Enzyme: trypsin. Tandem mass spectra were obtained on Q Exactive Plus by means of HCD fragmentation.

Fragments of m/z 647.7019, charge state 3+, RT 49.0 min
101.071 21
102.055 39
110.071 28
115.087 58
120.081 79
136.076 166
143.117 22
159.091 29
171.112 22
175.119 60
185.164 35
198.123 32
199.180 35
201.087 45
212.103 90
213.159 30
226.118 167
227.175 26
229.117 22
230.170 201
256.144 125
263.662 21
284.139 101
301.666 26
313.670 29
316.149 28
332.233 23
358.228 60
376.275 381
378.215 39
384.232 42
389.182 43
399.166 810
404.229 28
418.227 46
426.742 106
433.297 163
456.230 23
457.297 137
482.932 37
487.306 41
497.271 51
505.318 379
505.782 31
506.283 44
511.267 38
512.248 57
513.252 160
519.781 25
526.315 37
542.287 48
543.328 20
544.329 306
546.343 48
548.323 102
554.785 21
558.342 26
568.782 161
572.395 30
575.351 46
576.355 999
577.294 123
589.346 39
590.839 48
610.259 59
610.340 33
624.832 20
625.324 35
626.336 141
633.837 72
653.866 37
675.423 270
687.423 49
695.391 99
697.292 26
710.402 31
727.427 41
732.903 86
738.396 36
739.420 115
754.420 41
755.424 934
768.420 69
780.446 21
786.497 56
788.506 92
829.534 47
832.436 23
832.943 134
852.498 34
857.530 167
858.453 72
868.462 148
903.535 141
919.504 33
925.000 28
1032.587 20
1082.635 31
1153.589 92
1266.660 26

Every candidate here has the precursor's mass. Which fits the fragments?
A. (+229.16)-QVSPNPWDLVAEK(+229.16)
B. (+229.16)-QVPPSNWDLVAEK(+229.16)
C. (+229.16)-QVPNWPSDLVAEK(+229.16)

Answer: A, (+229.16)-QVSPNPWDLVAEK(+229.16). Matches among the b and y ions: 12 for A, 10 for B and 10 for C.

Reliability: firm
Interpreted peaks:
376.275	y1
505.318	y2
576.355	y3
675.423	y4
788.506	y5
903.535	y6
358.228	b1
457.297	b2
544.329	b3
755.424	b5
1153.589	b8
1266.660	b9
487.306	y2-H2O
558.342	y3-H2O
526.315	b3-H2O
738.396	b5-NH3
727.427	a5
143.117	internal-VA-CO
171.112	internal-VA
185.164	internal-LV-CO
201.087	internal-AE
212.103	internal-PN
213.159	internal-LV
229.117	internal-DL
256.144	internal-PW-CO
284.139	internal-PW
399.166	internal-PWD
512.248	internal-PWDL
610.259	internal-PNPWD
101.071	imm(Q)
102.055	imm(E)
159.091	imm(W)
230.170	intact tag